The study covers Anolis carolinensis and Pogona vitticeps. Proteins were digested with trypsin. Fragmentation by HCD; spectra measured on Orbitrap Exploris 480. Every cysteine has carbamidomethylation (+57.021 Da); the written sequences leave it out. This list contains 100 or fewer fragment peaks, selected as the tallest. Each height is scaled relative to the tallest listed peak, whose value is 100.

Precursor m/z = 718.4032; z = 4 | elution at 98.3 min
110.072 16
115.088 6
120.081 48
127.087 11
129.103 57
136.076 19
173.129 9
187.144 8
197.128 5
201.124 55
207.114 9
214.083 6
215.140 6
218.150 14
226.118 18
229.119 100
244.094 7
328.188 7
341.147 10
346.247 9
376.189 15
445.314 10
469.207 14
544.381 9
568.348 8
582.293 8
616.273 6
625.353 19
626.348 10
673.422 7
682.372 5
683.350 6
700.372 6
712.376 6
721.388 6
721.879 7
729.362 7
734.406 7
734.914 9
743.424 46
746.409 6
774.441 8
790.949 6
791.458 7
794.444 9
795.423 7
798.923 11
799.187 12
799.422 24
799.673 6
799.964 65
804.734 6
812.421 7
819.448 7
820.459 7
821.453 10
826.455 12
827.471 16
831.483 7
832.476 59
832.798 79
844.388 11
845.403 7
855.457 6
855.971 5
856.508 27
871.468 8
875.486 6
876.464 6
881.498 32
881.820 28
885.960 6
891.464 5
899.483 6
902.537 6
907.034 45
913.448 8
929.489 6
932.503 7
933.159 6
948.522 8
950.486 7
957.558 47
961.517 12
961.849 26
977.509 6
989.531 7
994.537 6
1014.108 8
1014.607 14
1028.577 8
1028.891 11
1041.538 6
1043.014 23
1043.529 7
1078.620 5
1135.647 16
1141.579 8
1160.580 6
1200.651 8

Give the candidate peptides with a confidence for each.
VEFPQDQLTTLIGRIQEAGTEVVKAK (firm)

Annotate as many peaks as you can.
229.119 b2; 799.964 y15++; 832.476 y23+++; 129.103 y1-H2O; 201.124 a2; 120.081 imm(F); 957.558 y18++; 743.424 y14++; 907.034 y17++; 881.498 y24+++; 856.508 y16++; 226.118 int. PQ; 1135.647 y21++; 376.189 b3; 469.207 int. PQDQ; 1014.607 y19++ 13C; 218.150 y2; 844.388 b7; 445.314 y4; 341.147 int. PQD; 346.247 y3; 734.914 y14-NH3++; 544.381 y5; 582.293 int. PQDQL; 187.144 int. LT-CO; 1014.108 y19++; 831.483 y8; 673.422 y6; 791.458 y15-NH3++; 244.094 int. QD; 734.406 y14-H2O++; 328.188 int. EVV; 215.140 int. LT; 790.949 y15-H2O++; 902.537 y9; 197.128 int. LT-H2O

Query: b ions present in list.
b2, b3 and b7.

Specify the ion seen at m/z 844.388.
The peak at m/z 844.388 is assigned to b7, which represents the first 7 residues (VEFPQDQ), charge 1+.

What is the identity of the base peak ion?
m/z 229.119 is labelled b2, which refers to the first 2 residues (VE), charge 1+.